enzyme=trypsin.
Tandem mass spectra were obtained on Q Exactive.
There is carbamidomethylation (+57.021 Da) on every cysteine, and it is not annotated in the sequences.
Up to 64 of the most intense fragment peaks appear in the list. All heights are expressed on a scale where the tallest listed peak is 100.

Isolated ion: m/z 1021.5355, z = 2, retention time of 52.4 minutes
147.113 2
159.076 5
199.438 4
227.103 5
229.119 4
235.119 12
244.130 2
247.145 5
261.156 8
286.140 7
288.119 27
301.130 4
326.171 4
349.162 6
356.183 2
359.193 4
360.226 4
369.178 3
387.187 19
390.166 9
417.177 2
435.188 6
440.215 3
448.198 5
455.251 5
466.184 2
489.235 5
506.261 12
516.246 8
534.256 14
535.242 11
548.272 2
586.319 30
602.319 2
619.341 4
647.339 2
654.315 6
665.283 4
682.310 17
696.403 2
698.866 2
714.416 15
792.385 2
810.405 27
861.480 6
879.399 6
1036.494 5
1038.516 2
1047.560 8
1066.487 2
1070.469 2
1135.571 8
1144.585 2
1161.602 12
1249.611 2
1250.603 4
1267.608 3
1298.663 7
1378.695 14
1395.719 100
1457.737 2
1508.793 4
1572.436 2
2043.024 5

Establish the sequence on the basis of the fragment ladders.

Precursor neutral mass is 2041.056 Da (m/z 1021.5355, charge state 2+).

y-ion ladder, read starting at the C-terminus, from H2O plus a proton (19.018):
y1 147.113: +128.095 = K
y2 261.156: +114.043 = N
y3 360.226: +99.070 = V
y5 586.319: +226.093 = a gap, perhaps E + P
y6 714.416: +128.097 = K
y7 861.480: +147.064 = F
y8 1047.560: +186.080 = W
y9 1161.602: +114.042 = N
y10 1298.663: +137.061 = H
y11 1395.719: +97.056 = P
y12 1508.793: +113.074 = L/I
From the final y ion to the whole peptide (MH+): 533.27 = a gap, left open

Starting from a proton (1.007), the b series reads from the N-terminus:
b2 159.076: +158.069 = a gap, perhaps A + S, or G + T
b3 288.119: +129.043 = E
b4 387.187: +99.068 = V
b5 534.256: +147.069 = F
b6 647.339: +113.083 = L/I

Reading, N- to C-terminus: <gap 158.069>EVFLPHNWFK<gap 226.093>VNK (unresolved stretches are given as masses). Each L may be isoleucine.

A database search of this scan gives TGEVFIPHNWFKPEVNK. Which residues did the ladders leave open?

- TG: calculated 158.069, observed 158.069
- PE: calculated 226.095, observed 226.093
Whole peptide: calculated 2041.042 Da, measured 2041.056.

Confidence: 90%
Annotated peaks: y1+ = 147.113 | y2+ = 261.156 | y3+ = 360.226 | y5+ = 586.319 | y6+ = 714.416 | y7+ = 861.480 | y8+ = 1047.560 | y9+ = 1161.602 | y10+ = 1298.663 | y11+ = 1395.719 | y12+ = 1508.793 | b2+ = 159.076 | b3+ = 288.119 | b4+ = 387.187 | b5+ = 534.256 | b6+ = 647.339 | y2-NH3+ = 244.130 | y6-H2O+ = 696.403 | y9-NH3+ = 1144.585 | y11-NH3+ = 1378.695 | b4-H2O+ = 369.178 | b5-H2O+ = 516.246 | a4+ = 359.193 | a5+ = 506.261 | a6+ = 619.341 | int(PE) = 227.103 | int(EV) = 229.119 | int(PH) = 235.119 | int(VF) = 247.145 | int(GEV) = 286.140 | int(NW) = 301.130 | int(PEV) = 326.171 | int(PHN) = 349.162 | int(PEVN) = 440.215 | int(NWF) = 448.198 | int(PHNW) = 535.242 | int(PHNWF) = 682.310 | int(PHNWFK) = 810.405